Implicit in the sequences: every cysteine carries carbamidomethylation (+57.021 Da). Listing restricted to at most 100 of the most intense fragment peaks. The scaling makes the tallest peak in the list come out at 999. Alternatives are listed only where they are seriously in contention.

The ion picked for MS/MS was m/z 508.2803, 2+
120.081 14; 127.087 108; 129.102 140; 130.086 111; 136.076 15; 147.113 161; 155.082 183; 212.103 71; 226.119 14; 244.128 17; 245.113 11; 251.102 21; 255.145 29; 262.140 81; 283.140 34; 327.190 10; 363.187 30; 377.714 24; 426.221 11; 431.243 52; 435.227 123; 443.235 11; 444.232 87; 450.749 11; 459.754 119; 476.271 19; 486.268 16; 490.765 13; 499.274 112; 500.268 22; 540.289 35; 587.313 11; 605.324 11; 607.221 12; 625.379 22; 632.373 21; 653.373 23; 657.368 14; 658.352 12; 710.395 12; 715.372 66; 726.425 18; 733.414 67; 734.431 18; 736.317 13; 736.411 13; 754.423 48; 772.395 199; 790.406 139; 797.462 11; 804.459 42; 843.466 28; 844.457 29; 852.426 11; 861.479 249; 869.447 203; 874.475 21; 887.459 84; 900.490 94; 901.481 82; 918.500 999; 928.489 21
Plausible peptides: {"PGGATRLTDK": 0.99}
Modifications: none; Chemical formula: C42H74N14O15; Precursor error: +0.2 ppm; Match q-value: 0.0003; Specificity: one end was not made by the enzyme; Order taken from the database: none
Fragment ions: 127.087 -> a2; 129.102 -> y1-H2O; 130.086 -> y1-NH3; 147.113 -> y1; 155.082 -> b2; 212.103 -> b3; 244.128 -> y2-H2O; 245.113 -> y2-NH3; 255.145 -> a4; 262.140 -> y2; 283.140 -> b4; 327.190 -> b7++; 363.187 -> y3; 377.714 -> b8++; 426.221 -> b9-H2O++; 431.243 -> y8++; 435.227 -> b9++; 450.749 -> y9-H2O++; 459.754 -> y9++; 476.271 -> y4; 486.268 -> RLTD internal; 499.274 -> precursor-H2O++; 540.289 -> b6; 625.379 -> a7; 632.373 -> y5; 653.373 -> b7; 726.425 -> a8; 733.414 -> y6; 736.411 -> b8-H2O; 754.423 -> b8; 804.459 -> y7; 843.466 -> y8-H2O; 844.457 -> y8-NH3; 852.426 -> b9-NH3; 861.479 -> y8; 869.447 -> b9; 900.490 -> y9-H2O; 901.481 -> y9-NH3; 918.500 -> y9

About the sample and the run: Proteolysis was carried out with trypsin. For these measurements the instrument was Orbitrap Exploris 480 and fragmentation was done by HCD.